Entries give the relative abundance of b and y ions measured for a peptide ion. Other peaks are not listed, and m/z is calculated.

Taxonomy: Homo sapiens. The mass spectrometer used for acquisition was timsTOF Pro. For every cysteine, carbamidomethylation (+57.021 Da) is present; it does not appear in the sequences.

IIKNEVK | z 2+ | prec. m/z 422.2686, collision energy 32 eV
(246.18,89) y2,
(375.22,50) y3,
(489.27,100) y4,
(598.36,42) b5,
(617.36,88) y5,
(730.45,38) y6

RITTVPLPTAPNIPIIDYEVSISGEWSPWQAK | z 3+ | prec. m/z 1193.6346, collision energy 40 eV
(218.15,100) y2,
(346.21,77) y3,
(629.34,45) y5,
(687.91,46) b13++,
(716.37,49) y6,
(736.44,6) b14++,
(781.49,32) b7,
(802.39,27) y14++,
(849.52,56) b16++,
(902.45,19) y7,
(1031.49,39) y8,
(1050.63,55) b10,
(1053.09,42) b19++,
(1088.52,49) y9,
(1102.62,58) b20++,
(1175.55,45) y10,
(1202.68,69) b22++,
(1265.14,37) y22++,
(1339.23,64) b25++,
(1374.81,36) b13,
(1375.66,39) y12,
(1475.78,74) b27++

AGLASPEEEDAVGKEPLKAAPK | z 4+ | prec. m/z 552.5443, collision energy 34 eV
(244.17,100) y2,
(386.24,44) y4,
(514.33,34) y5,
(519.82,6) y10++,
(569.35,66) y11++,
(604.87,86) y12++,
(662.39,68) y13++,
(724.47,71) y7,
(726.91,36) y14++,
(755.36,40) b8,
(853.51,34) y8,
(904.48,32) y17++,
(1038.63,6) y10,
(1070.46,23) b11

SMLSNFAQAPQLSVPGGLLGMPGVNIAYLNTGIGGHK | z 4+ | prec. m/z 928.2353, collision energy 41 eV
(419.20,41) b4,
(533.24,25) b5,
(565.80,68) y11++,
(568.32,14) y6,
(669.37,16) y7,
(679.36,26) y13++,
(680.31,25) b6,
(751.34,24) b7,
(783.41,14) y8,
(805.94,43) y16++,
(899.97,31) y18++,
(950.44,74) b9,
(1041.56,40) y21++,
(1059.56,34) y10,
(1070.07,53) y22++,
(1118.60,100) y23++,
(1175.55,64) b11,
(1243.68,32) y12

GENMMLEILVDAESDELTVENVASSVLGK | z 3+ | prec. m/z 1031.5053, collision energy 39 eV
(563.20,55) b5,
(590.35,23) y6,
(658.87,59) y13++,
(661.39,100) y7,
(676.28,50) b6,
(874.50,39) y9,
(924.47,69) y18++,
(1003.54,52) y10,
(1088.05,68) y21++,
(1102.61,32) y11,
(1130.56,27) b10

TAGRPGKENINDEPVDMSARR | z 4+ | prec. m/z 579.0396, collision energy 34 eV
(368.18,100) y6++,
(386.21,36) b4,
(466.24,28) y8++,
(489.29,22) y4,
(530.76,75) y9++,
(540.29,45) b6,
(569.80,64) b11++,
(588.28,70) y10++,
(620.33,72) y5,
(645.30,75) y11++,
(701.84,56) y12++,
(797.43,65) b8,
(823.38,73) y14++,
(834.43,52) y7,
(911.47,14) b9,
(931.48,53) y8,
(964.47,74) y17++

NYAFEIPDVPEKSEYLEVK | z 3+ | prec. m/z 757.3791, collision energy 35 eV
(246.18,47) y2,
(278.11,67) b2,
(349.15,66) b3,
(498.27,25) y8++,
(625.26,7) b5,
(660.86,59) y11++,
(738.35,77) b6,
(766.90,79) y13++,
(823.44,100) y14++,
(867.45,42) y7,
(887.96,57) y15++,
(961.49,42) y16++,
(995.54,42) y8,
(997.01,50) y17++,
(1221.64,70) y10